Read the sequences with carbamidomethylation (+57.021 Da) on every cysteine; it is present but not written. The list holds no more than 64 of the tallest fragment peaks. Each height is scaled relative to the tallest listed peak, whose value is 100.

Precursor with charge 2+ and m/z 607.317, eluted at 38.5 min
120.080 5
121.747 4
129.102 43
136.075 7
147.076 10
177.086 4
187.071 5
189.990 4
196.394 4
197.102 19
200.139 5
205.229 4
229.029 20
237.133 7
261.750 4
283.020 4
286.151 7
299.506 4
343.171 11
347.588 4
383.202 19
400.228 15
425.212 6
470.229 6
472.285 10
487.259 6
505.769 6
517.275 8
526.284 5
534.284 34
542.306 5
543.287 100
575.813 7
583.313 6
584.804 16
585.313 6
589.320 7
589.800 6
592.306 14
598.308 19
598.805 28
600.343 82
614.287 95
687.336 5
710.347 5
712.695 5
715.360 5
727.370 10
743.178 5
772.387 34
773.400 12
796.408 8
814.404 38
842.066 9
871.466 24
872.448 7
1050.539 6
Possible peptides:
* (+42.01)-SGRVGDLSPRQ: secure, 99%
Modified residues: acetylation on the N-terminus
Molecular formula: C49H84N18O18
Calculated monoisotopic mass: 1212.6211 Da
Share of listed intensity explained: 54%
Cleavages seen: 7 of 10
Protein: SEC14-like protein 2 (SEC14L2, O76054)
Taxon: Homo sapiens
Order taken from the database: S1-G2, G5-D6, P9-R10
Peak labels: 147.076 is y1 | 187.071 is b2 | 286.151 is y2-17 | 343.171 is b3 | 383.202 is y3-17 | 400.228 is y3 | 425.212 is b4-17 | 470.229 is y4-17 | 487.259 is y4 | 505.769 is y9-17^2 | 534.284 is b10^2 | 583.313 is y5-17 | 598.308 is precursor-18^2 | 598.805 is precursor-17^2 | 600.343 is y5 | 614.287 is b6 | 710.347 is b7-17 | 727.370 is b7 | 772.387 is y7 | 814.404 is b8 | 871.466 is y8

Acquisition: Source species: Homo sapiens. Enzymatic digestion was performed using Lys-N. The fragmentation method was HCD, and the measurements were made on Orbitrap Eclipse.